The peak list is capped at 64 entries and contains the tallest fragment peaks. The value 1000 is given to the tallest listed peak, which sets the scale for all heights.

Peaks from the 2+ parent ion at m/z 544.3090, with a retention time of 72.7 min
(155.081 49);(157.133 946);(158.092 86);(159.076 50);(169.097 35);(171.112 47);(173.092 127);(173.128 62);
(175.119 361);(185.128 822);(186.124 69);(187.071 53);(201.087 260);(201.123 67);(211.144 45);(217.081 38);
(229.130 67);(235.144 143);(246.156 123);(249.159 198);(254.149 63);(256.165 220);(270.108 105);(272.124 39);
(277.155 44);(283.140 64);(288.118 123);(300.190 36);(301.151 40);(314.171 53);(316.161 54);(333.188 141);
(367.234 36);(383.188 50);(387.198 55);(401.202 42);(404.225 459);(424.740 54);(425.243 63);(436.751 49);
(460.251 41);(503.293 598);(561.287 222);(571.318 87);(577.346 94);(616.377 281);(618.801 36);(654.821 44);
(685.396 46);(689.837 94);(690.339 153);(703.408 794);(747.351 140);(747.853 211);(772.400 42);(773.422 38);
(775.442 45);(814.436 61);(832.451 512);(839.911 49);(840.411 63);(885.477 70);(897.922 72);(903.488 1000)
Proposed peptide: ALAESLVASAR - very strong
Modified residues: none; Calculated monoisotopic mass: 1086.6033 Da; Backbone bonds with an ion: 9 of 10; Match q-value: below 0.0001; Precursor neutral mass: 1086.603 Da; Order taken from the database: A1-L2
Fragment annotation:
mz,ion
157.133,a2
158.092,y1-NH3
159.076,int(AS)
171.112,int(VA)
173.092,int(AE-CO)
173.128,int(SL-CO)
175.119,y1
185.128,b2
201.087,int(AE)
201.123,int(SL)
217.081,int(ES)
229.130,y2-NH3
246.156,y2
256.165,b3
270.108,int(AES-H2O)
288.118,int(AES)
300.190,int(SLV)
314.171,int(LAE)
316.161,y3-NH3
333.188,y3
387.198,y4-NH3
401.202,int(LAES)
404.225,y4
503.293,y5
616.377,y6
685.396,y7-H2O
703.408,y7
814.436,y8-H2O
832.451,y8
885.477,y9-H2O
903.488,y9

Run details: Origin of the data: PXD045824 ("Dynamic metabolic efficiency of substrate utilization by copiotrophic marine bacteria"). The study's record names Alteromonas macleodii and Ruegeria pomeroyi DSS-3. Conditions of this sample: strain: DSS-3; material: cells; medium: acetate. Enzyme: trypsin. The experiment used Orbitrap Fusion as its mass spectrometer.